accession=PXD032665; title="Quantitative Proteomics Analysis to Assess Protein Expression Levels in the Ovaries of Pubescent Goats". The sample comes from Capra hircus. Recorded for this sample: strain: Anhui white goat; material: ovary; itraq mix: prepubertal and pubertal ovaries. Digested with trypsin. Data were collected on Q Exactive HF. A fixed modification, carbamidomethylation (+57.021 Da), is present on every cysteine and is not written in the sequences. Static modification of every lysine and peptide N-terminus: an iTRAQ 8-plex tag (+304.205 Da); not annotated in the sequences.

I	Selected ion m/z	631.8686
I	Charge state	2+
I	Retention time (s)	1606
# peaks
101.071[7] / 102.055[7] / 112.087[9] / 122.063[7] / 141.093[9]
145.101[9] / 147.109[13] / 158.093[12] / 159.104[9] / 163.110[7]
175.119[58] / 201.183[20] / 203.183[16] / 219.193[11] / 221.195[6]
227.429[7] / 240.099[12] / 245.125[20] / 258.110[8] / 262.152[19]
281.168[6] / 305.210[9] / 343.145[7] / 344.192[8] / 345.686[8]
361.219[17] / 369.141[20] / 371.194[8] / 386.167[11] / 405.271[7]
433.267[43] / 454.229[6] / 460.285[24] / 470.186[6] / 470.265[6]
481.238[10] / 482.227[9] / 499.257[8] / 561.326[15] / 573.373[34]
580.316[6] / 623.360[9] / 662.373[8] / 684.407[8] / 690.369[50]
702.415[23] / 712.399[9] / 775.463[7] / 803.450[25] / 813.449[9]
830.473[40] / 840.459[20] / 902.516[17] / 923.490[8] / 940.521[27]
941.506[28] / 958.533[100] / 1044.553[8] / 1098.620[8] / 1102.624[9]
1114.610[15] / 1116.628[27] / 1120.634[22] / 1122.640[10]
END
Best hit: QQEIVVSR, firm
Molecular formula: C47[13C]7H95N16[15N]O17 | Calculated monoisotopic mass: 1261.7297 Da | Precursor mass error: -5.6 ppm | Matched intensity: 50% | Order not fixed by the main ion series: none
Marked peaks: imm. Q = 101.071, imm. E = 102.055, imm. R-NH3 = 112.087, y(1)-NH3 = 158.093, y(1) = 175.119, internal QE-H2O = 240.099, y(2)-NH3 = 245.125, internal QE = 258.110, y(2) = 262.152, tag ion = 305.210, y(3)-NH3 = 344.192, y(3) = 361.219, internal QEI = 371.194, a(1) = 405.271, b(1) = 433.267, y(4) = 460.285, b(2) = 561.326, y(5) = 573.373, precursor-NH3^2 = 623.360, a(3) = 662.373, y(6)-H2O = 684.407, b(3) = 690.369, y(6) = 702.415, a(4) = 775.463, b(4) = 803.450, y(7)-NH3 = 813.449, y(7) = 830.473, b(5) = 902.516